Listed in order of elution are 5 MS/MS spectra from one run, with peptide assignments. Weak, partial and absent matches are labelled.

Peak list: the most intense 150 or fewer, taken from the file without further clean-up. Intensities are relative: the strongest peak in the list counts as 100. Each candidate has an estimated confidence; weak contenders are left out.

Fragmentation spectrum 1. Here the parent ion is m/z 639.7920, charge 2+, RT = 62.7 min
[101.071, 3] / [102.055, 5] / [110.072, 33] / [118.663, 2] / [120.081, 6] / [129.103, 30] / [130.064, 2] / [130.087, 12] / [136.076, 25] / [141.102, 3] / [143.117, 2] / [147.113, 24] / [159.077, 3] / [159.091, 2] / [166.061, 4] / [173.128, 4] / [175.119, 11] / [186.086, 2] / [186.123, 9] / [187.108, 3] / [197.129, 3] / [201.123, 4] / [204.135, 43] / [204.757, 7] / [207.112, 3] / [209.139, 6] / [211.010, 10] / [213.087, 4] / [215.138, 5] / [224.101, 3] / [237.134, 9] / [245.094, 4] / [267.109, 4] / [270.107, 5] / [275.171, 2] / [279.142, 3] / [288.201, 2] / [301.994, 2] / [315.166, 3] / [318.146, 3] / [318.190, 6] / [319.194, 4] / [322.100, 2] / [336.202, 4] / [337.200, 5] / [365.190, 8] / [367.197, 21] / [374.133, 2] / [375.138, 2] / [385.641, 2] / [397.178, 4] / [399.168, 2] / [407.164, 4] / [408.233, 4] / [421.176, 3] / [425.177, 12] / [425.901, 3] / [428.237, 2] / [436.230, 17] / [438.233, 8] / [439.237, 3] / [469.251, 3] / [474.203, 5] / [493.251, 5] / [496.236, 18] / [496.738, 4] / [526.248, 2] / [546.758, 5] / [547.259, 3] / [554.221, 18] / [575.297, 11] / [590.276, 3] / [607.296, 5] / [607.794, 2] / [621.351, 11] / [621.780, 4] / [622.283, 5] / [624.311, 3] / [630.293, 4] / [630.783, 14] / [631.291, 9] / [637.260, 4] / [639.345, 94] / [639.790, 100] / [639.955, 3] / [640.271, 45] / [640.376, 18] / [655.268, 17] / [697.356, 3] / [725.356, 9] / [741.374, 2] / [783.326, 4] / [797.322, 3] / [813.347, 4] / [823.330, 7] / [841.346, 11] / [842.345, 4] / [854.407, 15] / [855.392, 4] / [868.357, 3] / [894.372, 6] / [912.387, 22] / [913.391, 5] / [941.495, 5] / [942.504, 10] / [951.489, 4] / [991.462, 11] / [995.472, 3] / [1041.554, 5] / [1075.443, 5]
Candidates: unidentified

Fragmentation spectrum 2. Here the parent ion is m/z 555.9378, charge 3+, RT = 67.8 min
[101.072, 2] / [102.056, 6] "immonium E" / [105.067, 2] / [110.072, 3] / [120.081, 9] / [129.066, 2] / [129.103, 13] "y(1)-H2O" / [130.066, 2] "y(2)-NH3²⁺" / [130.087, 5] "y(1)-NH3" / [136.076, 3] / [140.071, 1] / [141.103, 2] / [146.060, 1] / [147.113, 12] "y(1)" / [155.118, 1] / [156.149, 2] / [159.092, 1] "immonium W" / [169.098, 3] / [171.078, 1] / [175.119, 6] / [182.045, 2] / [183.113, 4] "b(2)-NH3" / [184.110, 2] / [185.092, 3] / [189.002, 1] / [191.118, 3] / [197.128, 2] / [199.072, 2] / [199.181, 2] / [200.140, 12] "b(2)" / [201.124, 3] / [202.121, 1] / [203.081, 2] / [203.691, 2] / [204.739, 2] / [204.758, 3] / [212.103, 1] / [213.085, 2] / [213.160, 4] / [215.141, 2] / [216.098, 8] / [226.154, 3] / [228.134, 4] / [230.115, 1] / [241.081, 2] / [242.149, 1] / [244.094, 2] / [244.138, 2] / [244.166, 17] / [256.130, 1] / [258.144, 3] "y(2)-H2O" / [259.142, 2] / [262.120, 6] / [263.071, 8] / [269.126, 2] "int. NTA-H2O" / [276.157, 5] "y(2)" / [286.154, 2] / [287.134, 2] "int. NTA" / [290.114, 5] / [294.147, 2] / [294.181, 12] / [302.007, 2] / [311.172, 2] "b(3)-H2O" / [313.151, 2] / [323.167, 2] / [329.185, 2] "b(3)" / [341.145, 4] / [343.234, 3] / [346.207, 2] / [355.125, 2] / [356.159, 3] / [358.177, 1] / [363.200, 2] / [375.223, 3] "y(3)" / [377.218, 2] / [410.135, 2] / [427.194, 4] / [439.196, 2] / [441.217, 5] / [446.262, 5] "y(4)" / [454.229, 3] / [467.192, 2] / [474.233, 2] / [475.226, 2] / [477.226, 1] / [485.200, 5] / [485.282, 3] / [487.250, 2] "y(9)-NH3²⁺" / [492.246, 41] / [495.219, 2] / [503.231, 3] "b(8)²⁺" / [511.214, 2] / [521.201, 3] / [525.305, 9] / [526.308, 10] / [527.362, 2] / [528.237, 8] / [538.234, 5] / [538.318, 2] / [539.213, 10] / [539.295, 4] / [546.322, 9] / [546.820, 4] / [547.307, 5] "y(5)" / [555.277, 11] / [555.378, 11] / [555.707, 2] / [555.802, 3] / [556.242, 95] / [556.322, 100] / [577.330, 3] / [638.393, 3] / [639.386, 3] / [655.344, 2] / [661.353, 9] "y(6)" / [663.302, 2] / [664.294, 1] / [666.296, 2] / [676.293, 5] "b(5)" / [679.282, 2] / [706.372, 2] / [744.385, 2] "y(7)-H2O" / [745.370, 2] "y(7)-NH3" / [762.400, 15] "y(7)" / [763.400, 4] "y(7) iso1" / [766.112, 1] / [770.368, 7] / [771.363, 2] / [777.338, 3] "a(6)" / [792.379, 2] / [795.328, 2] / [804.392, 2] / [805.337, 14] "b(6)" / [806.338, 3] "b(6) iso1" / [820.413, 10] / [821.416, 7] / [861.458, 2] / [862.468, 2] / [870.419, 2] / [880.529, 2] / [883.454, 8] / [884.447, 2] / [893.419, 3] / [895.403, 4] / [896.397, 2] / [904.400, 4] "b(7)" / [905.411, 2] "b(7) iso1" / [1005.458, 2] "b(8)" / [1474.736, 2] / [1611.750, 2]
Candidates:
* KAEW[Dioxidation]EEVTNTAVEK, probability 85%
Molecular formula: C71H112N18O28
Cleavages seen: 11 of 13
Order taken from the database: K1-A2, W4-E5

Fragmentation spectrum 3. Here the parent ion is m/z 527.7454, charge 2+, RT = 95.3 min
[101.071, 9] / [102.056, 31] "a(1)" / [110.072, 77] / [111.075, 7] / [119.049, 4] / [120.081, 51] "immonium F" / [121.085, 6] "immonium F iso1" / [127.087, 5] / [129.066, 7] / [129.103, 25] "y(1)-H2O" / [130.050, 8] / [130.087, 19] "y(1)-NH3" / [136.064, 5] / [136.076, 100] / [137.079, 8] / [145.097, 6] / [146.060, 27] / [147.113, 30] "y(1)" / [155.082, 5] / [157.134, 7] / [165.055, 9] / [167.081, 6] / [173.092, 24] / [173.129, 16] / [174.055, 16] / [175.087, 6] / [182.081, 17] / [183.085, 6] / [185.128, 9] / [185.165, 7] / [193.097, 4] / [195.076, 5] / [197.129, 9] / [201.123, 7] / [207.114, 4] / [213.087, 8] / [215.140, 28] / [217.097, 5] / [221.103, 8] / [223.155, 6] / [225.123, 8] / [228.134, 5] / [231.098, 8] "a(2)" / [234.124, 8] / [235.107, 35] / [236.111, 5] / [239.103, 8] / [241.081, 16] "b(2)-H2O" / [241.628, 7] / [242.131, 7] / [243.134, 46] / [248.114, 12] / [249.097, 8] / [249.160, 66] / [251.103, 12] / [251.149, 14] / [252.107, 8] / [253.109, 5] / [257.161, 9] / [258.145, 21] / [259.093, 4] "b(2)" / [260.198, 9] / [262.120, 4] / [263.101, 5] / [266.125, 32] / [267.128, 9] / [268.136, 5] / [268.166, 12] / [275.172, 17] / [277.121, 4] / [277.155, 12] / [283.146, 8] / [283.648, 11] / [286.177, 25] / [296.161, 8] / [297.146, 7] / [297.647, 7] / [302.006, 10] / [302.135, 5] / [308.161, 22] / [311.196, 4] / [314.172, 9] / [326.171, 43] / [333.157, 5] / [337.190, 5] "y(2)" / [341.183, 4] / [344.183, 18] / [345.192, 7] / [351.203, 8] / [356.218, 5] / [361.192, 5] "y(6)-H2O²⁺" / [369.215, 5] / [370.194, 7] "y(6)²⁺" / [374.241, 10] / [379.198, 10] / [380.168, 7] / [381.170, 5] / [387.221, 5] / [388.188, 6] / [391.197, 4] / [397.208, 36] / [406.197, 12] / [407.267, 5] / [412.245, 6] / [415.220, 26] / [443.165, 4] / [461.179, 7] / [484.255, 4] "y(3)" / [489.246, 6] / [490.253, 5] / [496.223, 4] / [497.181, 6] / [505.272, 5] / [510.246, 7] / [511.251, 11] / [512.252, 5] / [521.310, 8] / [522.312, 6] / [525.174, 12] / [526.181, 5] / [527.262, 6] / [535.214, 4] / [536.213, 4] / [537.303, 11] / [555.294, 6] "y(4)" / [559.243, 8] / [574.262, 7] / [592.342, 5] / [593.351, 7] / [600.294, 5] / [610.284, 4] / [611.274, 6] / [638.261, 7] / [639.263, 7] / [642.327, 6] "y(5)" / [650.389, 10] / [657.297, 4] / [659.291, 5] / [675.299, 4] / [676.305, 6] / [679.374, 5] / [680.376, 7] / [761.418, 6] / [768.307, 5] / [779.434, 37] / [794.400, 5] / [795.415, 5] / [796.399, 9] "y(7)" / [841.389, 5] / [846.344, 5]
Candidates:
* EEGPSAFW[Trp->Kynurenin]K, probability 40%

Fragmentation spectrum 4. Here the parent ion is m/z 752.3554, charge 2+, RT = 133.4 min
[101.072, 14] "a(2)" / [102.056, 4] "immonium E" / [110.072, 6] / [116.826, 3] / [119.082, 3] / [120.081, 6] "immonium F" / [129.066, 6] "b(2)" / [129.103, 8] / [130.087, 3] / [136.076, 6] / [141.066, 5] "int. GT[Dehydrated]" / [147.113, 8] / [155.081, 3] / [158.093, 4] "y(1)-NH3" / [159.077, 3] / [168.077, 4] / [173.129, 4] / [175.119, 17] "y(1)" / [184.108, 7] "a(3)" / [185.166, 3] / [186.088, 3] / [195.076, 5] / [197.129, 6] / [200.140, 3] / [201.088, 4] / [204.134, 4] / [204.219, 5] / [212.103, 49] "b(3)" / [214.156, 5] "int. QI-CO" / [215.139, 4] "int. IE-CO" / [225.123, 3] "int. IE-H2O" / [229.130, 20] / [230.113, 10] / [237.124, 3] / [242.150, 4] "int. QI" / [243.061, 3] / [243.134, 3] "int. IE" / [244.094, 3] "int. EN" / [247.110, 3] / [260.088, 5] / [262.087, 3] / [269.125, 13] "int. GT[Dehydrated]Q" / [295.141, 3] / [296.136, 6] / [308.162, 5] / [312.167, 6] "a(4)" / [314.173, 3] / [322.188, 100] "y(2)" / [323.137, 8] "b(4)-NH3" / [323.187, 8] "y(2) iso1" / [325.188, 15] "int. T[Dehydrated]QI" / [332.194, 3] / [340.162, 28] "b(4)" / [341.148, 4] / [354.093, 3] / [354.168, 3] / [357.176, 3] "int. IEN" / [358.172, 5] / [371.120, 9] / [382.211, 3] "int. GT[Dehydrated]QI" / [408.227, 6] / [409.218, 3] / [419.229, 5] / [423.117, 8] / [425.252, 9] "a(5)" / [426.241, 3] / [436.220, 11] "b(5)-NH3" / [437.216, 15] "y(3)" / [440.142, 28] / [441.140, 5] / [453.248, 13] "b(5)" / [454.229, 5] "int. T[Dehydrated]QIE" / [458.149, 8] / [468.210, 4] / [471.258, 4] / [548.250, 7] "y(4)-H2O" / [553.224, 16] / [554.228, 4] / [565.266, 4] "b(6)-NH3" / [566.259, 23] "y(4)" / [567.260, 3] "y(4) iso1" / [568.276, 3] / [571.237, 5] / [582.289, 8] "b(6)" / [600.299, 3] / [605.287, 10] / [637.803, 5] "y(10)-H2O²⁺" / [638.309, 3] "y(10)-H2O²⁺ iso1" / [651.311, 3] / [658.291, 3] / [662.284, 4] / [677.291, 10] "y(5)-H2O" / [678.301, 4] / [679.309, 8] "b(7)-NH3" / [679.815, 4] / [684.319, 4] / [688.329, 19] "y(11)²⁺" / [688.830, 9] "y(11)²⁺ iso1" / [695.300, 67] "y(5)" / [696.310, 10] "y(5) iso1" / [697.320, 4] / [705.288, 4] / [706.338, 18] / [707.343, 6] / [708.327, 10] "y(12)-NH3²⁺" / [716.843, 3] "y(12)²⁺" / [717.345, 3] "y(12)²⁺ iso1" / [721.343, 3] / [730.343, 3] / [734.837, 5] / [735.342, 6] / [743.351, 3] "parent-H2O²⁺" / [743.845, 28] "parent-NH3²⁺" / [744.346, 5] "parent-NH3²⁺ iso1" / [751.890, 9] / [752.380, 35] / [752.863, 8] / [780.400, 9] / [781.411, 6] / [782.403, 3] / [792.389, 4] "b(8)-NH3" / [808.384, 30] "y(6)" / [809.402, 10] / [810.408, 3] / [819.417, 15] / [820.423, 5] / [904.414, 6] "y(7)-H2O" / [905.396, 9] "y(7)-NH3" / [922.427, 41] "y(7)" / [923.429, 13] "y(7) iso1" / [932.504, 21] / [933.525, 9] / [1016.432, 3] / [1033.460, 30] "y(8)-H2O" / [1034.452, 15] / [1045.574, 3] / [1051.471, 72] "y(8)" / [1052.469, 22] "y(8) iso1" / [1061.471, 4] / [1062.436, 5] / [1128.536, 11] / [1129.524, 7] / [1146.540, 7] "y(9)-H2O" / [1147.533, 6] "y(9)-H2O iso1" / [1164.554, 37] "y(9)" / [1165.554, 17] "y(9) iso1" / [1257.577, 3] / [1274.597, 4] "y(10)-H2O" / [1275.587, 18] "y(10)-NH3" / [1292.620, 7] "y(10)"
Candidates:
* AGT[Dehydrated]QIENIEEDFR, probability 50%
* AGTQIE[Dehydrated]NIEEDFR, probability 10%
Localization is not certain.

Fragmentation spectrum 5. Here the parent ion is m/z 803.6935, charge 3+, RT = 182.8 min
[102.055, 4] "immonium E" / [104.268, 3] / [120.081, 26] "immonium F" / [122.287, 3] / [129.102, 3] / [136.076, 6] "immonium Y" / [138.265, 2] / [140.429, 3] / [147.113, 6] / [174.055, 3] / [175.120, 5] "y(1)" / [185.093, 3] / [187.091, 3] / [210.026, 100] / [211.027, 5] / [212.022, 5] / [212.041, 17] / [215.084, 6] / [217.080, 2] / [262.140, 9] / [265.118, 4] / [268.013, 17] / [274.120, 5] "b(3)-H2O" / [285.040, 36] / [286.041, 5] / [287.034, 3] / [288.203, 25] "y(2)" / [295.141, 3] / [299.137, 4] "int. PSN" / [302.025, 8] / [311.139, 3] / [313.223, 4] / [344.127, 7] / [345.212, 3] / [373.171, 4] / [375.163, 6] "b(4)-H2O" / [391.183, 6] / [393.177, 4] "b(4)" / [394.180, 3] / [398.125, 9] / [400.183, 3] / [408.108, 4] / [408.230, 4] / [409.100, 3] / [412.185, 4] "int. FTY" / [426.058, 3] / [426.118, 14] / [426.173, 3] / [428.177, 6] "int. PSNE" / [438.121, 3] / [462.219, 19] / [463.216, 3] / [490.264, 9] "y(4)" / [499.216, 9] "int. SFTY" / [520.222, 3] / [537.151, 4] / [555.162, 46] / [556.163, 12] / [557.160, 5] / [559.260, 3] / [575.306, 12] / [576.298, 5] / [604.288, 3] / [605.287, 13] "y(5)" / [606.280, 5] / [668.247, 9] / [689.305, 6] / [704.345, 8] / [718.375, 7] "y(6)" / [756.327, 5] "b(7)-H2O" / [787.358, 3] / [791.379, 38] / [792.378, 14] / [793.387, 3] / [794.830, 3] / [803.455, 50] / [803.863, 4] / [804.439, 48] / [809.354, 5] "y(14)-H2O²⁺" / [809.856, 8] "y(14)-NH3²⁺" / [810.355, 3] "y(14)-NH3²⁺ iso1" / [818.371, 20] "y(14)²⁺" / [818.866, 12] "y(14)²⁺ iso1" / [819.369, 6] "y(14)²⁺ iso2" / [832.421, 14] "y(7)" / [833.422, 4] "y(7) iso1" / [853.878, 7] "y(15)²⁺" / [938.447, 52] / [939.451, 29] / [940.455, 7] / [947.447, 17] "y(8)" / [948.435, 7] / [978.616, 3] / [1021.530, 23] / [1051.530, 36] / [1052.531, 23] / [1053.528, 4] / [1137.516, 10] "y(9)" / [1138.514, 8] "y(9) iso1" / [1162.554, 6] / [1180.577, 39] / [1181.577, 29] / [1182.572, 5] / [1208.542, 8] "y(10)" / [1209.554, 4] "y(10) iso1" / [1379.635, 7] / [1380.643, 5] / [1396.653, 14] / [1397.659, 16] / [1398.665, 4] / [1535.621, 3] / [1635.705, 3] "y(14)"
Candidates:
* GSFTYFAPSNEAW[Trp->Kynurenin]DNLDSDIR, probability 90%
Molecular formula: C106H149N27O38
Cleavages seen: 12 of 20
Order taken from the database: G1-T4, Y5-F6, P8-E11, S18-D19

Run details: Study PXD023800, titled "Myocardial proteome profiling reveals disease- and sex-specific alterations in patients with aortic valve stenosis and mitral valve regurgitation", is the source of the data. The sample was sourced from Homo sapiens. Left ventricular myocardial biopsies from patients with aortic valve stenosis, mitral valve regurgitation and healthy donor hearts were profiled by label-free proteomics to find disease- and sex-specific protein changes. Individual samples were measured on an Orbitrap Fusion, and a pooled reference peptide mix from all groups was measured on a Q Exactive HF-X. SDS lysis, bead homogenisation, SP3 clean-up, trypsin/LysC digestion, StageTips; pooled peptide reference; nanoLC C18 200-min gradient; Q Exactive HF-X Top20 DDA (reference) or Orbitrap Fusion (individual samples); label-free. Recorded for this sample: run type: pooled QC; method: Q Exactive HF-X, label-free data-dependent acquisition, unfractionated. Proteins were cut into peptides with trypsin. Which fragmentation method? HCD.